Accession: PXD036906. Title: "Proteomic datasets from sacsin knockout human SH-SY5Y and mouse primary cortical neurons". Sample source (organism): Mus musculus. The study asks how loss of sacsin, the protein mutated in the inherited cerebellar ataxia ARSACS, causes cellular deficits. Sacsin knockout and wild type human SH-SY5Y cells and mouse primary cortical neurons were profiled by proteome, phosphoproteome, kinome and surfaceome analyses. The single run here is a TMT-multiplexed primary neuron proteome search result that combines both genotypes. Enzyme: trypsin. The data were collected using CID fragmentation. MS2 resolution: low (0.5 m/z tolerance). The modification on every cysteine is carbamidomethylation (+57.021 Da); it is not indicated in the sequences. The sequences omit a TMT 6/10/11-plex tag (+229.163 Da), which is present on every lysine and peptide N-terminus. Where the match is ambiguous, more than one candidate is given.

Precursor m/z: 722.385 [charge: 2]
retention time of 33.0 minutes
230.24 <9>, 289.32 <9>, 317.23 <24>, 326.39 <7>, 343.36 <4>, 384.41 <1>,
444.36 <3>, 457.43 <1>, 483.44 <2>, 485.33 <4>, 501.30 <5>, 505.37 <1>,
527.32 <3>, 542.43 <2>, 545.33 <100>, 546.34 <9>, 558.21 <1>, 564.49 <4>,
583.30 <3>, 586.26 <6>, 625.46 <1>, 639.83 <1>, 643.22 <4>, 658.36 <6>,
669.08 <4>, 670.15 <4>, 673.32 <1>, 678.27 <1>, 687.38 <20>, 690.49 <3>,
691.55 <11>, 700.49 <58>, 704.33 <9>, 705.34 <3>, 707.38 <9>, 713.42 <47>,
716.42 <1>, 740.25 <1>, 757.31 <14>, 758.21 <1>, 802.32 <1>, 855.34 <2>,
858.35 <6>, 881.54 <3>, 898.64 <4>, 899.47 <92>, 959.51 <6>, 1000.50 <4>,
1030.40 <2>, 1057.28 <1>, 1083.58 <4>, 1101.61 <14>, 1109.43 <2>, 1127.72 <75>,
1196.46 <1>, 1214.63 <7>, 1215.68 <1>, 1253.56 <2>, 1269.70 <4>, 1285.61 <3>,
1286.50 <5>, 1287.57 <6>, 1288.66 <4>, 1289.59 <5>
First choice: SPATTPDTTPAR (confident)
Chemical formula: C58[13C]4H103N16[15N]O22
Calculated mass: 1442.7568 Da
Explained intensity: 71%
Bonds covered: 8 of 11
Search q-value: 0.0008
Taxon: Mus musculus
Order taken from the database: P2-A3, P6-D7, P10-A11
Peak assignments: a1 (289.32), b1 (317.23), y3 (343.36), y4 (444.36), b3 (485.33), y5-H2O (527.32), y5 (545.33), y5 M+1 (546.34), y11^2 (564.49), b4 (586.26), y6-NH3 (643.22), b5 (687.38), precursor-H2O^2 (713.42), y7 (757.31), y7 M+1 (758.21), y8 (858.35), b7-H2O (881.54), b7 (899.47), y9 (959.51), b8 (1000.50), b9-H2O (1083.58), b9 (1101.61), y11 (1127.72), b11 (1269.70)